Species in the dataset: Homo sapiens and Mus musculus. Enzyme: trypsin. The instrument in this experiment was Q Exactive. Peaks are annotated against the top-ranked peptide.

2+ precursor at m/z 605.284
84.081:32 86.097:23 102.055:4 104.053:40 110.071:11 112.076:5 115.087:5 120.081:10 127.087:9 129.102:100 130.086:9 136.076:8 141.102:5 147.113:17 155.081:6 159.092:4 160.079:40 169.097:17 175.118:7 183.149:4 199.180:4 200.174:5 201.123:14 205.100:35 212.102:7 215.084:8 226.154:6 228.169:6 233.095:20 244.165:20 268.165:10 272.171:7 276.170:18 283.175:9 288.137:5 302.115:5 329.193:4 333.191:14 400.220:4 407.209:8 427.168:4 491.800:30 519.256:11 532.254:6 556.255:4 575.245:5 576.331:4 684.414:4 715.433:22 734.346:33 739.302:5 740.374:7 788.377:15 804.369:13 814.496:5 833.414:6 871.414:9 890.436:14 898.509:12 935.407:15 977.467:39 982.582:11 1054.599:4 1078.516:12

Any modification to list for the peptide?
No, none.

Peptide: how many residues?
Residue count: 11.

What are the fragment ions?
y1-H2O (129.102), Imm-M (104.053), y9 (977.467), a2 (205.100), y6 (734.346), Imm-K-NH3 (84.081), b2 (233.095), y1 (147.113), y2 (333.191), y8 (890.436), y10 (1078.516), y4 (519.256), y1-NH3 (130.086), b2-H2O (215.084), y7 (833.414), b3-H2O (302.115), Imm-W (159.092), Imm-E (102.055)

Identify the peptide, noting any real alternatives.
MTSGVSQGEWK, near certain, 99%
Apparently also in the isolation window: GPGVDVNLKGPR/2 at m/z 604.84, with b2 (155.081), y1 (175.118), b3 (212.102), y2 (272.171), y3 (329.193), y6 (684.414), y8 (898.509), y10 (1054.599)